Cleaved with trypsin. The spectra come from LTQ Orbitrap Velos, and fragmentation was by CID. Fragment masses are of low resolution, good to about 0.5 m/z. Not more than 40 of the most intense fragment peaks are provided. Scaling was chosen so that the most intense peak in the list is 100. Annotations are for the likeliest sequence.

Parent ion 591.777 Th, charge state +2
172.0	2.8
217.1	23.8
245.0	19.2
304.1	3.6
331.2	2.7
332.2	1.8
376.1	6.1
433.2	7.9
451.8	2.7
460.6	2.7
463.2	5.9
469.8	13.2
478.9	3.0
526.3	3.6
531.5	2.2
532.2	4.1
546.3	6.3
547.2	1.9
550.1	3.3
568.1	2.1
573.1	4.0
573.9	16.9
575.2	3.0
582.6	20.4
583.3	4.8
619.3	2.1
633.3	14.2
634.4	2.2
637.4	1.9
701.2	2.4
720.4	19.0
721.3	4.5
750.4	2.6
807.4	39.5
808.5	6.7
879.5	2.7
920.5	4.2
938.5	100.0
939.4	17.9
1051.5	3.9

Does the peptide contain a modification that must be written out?
None to report.

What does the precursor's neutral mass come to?
It comes to 1181.539 Da, via (m/z − 1.00728) × 2.

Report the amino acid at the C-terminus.
R, that is, arginine.

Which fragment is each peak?
ion	m/z
y2	304.1
y3	433.2
y4	546.3
y5	633.3
y6	720.4
y7	807.4
y8	938.5
y8²⁺	469.8
y9	1051.5
y9²⁺	526.3
b2	245.0
b3	376.1
b4	463.2
b5	550.1
b6	637.4
b7	750.4
b8	879.5
y8-H2O	920.5
b5-H2O	532.2
b6-H2O	619.3
a2	217.1
precursor-H2O²⁺	582.6
y4 iso1	547.2
y5 iso1	634.4
y6 iso1	721.3
y7 iso1	808.5
y8 iso1	939.4

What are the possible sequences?
  MIMSSSLEER | confident, 99%

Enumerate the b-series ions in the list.
b2, b3, b4, b5, b6, b7 and b8.